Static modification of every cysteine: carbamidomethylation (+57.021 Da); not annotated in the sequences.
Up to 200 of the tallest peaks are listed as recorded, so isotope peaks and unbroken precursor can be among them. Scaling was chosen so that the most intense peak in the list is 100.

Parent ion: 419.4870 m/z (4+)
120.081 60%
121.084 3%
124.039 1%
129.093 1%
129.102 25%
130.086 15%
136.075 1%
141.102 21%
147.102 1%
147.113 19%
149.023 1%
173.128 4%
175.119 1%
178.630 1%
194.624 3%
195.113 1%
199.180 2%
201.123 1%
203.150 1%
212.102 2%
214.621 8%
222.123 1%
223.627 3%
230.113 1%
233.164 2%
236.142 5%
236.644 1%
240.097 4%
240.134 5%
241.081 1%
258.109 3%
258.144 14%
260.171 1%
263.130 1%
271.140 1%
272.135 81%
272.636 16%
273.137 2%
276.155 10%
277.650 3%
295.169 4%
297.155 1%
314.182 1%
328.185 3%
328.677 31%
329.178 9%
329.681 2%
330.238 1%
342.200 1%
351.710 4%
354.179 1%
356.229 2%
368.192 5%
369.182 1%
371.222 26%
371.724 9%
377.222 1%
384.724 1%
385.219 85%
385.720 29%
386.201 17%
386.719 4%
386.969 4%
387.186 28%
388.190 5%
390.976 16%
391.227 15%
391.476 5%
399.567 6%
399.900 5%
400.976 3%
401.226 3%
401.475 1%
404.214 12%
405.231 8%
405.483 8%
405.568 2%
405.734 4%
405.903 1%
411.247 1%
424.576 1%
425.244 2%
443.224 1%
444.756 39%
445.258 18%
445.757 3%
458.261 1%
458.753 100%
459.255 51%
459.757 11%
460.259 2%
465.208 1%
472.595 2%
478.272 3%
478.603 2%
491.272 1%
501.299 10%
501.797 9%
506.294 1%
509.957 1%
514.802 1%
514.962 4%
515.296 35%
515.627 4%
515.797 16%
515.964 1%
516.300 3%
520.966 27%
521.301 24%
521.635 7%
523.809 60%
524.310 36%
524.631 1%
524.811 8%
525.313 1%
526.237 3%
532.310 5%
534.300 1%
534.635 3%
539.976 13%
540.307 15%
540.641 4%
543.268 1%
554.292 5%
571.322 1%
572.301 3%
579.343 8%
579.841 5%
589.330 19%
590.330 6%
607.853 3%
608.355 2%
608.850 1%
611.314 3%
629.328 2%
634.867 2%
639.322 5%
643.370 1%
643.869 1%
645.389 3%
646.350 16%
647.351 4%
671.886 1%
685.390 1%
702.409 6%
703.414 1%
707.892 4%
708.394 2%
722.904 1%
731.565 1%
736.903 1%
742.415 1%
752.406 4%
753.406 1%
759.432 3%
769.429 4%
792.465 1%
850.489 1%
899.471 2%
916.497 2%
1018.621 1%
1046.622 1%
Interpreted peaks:
147.113 → y1+
276.155 → y2+
404.214 → y3+
646.350 → y4+
759.432 → y5+
214.621 → b3++
543.268 → b4+
272.135 → b4++
328.677 → b5++
769.429 → b6+
385.219 → b6++
916.497 → b7+
458.753 → b7++
515.296 → b8++
424.576 → b9+++
129.102 → y1-H2O+
130.086 → y1-NH3+
258.144 → y2-H2O+
386.201 → y3-H2O+
387.186 → y3-NH3+
629.328 → y4-NH3+
742.415 → y5-NH3+
526.237 → b4-NH3+
263.130 → b4-H2O++
639.322 → b5-NH3+
752.406 → b6-NH3+
899.471 → b7-NH3+
506.294 → b8-H2O++
230.113 → int QE-CO
240.097 → int QE-H2O
258.109 → int QE
342.200 → int DLL
356.229 → int LK[+114.0429]
120.081 → imm(F)
121.084 → imm(F) 13C
272.636 → b4++ 13C
273.137 → b4++ 13C2
329.178 → b5++ 13C
329.681 → b5++ 13C2
385.720 → b6++ 13C
388.190 → y3-NH3+ 13C
459.255 → b7++ 13C
459.757 → b7++ 13C2
460.259 → b7++ 13C3
515.797 → b8++ 13C
516.300 → b8++ 13C2
647.351 → y4+ 13C
753.406 → b6-NH3+ 13C
Leading candidate: RRDDLLFLK[+114.0429]QEK - very high
Formula: C73H123N23O22
Calculated monoisotopic mass: 1673.9213 Da
Mass error: -1.4 ppm
Share of listed intensity explained: 55%
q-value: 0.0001
Protein: E3 ubiquitin-protein ligase RNF213 (Rnf213, E9Q555)
Location: 1120-1131
Observed mass: 1673.919 Da

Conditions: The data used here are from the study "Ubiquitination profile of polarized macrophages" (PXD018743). The specimen is from Mus musculus. Recorded for this sample: material: macrophages; treatment: lipopolysaccharide; extract: K-ε-GG ubiquitin remnant peptide enrichment. Proteolytic enzyme: trypsin. The peptide ions were fragmented by HCD; the mass spectrometer was Q Exactive.